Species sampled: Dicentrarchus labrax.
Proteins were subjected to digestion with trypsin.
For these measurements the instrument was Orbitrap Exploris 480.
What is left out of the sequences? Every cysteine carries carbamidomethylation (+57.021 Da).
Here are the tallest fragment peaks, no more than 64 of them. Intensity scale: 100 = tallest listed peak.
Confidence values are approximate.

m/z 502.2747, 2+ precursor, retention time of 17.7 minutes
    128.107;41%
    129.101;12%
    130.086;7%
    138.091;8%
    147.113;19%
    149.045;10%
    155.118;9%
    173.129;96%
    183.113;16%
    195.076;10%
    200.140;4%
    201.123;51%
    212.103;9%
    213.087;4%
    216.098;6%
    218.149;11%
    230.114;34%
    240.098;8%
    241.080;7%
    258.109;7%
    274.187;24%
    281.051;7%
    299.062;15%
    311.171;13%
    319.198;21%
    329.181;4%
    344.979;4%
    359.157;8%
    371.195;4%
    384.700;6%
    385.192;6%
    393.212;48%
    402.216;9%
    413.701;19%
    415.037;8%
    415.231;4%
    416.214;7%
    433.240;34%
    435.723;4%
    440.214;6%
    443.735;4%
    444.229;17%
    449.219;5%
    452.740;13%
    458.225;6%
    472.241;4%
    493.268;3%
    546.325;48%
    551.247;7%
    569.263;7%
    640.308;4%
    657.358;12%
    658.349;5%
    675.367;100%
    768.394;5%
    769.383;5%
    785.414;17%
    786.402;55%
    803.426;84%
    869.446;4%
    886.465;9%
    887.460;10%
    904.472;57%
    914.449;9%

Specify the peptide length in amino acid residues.
A total of 9 residues.

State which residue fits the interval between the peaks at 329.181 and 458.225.
Taking the difference yields 129.044, in agreement with glutamate (E), residue mass 129.043.

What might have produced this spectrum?
VTQELNTAK (prob. 0.99)

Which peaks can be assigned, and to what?
147.113 y1+ +K, 218.149 y2+ +A, 319.198 y3+ +T, 433.240 y4+ +N, 546.325 y5+ +L, 675.367 y6+ +E, 803.426 y7+ +Q, 402.216 y7++, 904.472 y8+ +T, 452.740 y8++, 201.123 b2+ +VT, 329.181 b3+ +Q, 458.225 b4+ +E, 786.402 b7+ +LNT, 129.101 y1-H2O+, 130.086 y1-NH3+, 200.140 y2-H2O+, 415.231 y4-H2O+, 416.214 y4-NH3+, 657.358 y6-H2O+, 785.414 y7-H2O+, 393.212 y7-H2O++, 886.465 y8-H2O+, 443.735 y8-H2O++, 444.229 y8-NH3++, 183.113 b2-H2O+, 311.171 b3-H2O+, 440.214 b4-H2O+, 768.394 b7-H2O+, 173.129 a2+, 493.268 prec-H2O++, 212.103 internal TQ-H2O, 216.098 internal NT, 230.114 internal TQ, 240.098 internal QE-H2O, 258.109 internal QE, 359.157 internal TQE, 371.195 internal QEL, 472.241 internal TQEL

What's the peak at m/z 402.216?
The peak at m/z 402.216 belongs to y7++, i.e. the last 7 residues (QELNTAK), charge 2+.

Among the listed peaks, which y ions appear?
y1, y2, y3, y4, y5, y6, y7 and y8.